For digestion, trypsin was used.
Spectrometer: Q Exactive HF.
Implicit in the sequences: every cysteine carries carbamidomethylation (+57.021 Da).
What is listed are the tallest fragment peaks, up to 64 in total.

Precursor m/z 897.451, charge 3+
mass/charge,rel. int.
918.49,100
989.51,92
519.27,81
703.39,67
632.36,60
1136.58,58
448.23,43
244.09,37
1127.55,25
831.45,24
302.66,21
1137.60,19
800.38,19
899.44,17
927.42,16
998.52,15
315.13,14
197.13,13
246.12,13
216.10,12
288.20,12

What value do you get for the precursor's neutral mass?
The m/z less the proton mass (1.00728), all multiplied by 3, is 2689.331 Da.

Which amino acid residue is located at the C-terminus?
Arginine, i.e. R.

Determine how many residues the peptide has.
26 residues.

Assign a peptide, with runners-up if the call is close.
AGISAGDLDVVEINEAFASQAIACIR
Reliability: near certain
Close rivals: -

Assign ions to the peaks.
internal SQ at 216.10, internal NE at 244.09, y2 at 288.20, internal NEA at 315.13, y3 at 448.23, y4 at 519.27, y5 at 632.36, y6 at 703.39, b9 at 800.38, y7 at 831.45, b10 at 899.44, y8 at 918.49, y9 at 989.51, b11 at 998.52, b12 at 1127.55, y10 at 1136.58

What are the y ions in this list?
y2, y3, y4, y5, y6, y7, y8, y9 and y10.

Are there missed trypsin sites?
Zero.

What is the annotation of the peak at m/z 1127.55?
The identity of the m/z 1127.55 peak is b12: the first 12 residues (AGISAGDLDVVE), charge 1+.